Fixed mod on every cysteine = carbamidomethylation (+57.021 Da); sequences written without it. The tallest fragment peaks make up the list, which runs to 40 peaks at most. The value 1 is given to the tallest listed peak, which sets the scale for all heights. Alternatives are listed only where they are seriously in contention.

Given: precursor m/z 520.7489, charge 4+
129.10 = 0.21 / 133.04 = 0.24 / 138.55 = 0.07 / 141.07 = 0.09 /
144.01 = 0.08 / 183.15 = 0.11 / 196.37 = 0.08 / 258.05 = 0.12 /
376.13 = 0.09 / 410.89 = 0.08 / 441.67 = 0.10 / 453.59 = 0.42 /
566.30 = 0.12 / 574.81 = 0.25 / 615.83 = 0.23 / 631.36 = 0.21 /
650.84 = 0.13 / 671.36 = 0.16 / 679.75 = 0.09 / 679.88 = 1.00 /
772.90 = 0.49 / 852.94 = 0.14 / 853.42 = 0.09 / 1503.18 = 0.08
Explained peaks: {"574.81": "y(10)++", "631.36": "y(11)++", "679.88": "y(12)++", "453.59": "y(12)+++", "772.90": "y(14)++", "852.94": "y(15)++", "376.13": "b(3)", "129.10": "y(1)-H2O", "566.30": "y(10)-NH3++", "671.36": "y(12)-NH3++", "258.05": "b(2)-NH3", "133.04": "a(1)"}
Sequence: CNTCGEPITDRMLRATGK - good
PTMs: only the fixed ones
Molecular formula: C82H142N28O29S3
Theoretical neutral mass: 2078.9660 Da
Precursor error: +0.3 ppm
Intensity explained: 74%
From protein: Zyxin (ZYX, Q15942)
Location: 444-461
Taxon: Homo sapiens
Neutral mass: 2078.966 Da

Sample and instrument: Derived from Homo sapiens. Sample conditions: material: L-PRF conditioned medium; extract: conditioned medium, 3 kDa ultrafiltration. Digestion of the proteins employed trypsin. Note that the data were acquired on LTQ Orbitrap Elite with HCD fragmentation.